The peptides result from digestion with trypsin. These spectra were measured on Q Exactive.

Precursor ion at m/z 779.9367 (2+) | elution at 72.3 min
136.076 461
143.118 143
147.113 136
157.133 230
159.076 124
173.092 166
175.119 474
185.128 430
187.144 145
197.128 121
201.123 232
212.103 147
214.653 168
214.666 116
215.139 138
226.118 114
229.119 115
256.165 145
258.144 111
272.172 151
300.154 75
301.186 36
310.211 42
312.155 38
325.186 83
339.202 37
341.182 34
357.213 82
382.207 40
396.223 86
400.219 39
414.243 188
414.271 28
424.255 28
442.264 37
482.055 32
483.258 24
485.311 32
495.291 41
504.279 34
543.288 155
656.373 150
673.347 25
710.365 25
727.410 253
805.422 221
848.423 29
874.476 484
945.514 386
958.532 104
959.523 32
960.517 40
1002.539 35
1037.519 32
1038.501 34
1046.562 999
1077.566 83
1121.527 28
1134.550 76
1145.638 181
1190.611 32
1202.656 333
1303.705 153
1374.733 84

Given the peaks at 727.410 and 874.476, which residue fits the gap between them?
The gap comes to 147.066. The residue that fits is phenylalanine (F), residue mass 147.068.

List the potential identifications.
LAATGVTAFALEAAPR
P(correct): 99%
Other possibilities: nothing close

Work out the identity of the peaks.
[(175.12, "y1 +R"), (272.17, "y2 +P"), (543.29, "y5 +EAA"), (656.37, "y6 +L"), (727.41, "y7 +A"), (874.48, "y8 +F"), (945.51, "y9 +A"), (1046.56, "y10 +T"), (1202.66, "y12 +GV"), (1303.71, "y13 +T"), (1374.73, "y14 +A"), (185.13, "b2 +LA"), (256.17, "b3 +A"), (357.21, "b4 +T"), (339.20, "b4-H2O"), (396.22, "b5-H2O"), (495.29, "b6-H2O"), (157.13, "a2"), (159.08, "int. TG"), (173.09, "int. AT"), (201.12, "int. VT"), (258.14, "int. TGV")]

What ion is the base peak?
Assignment for m/z 1046.562: y10, i.e. the last 10 residues (TAFALEAAPR), charge 1+.

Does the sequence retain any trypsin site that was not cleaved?
No site was missed.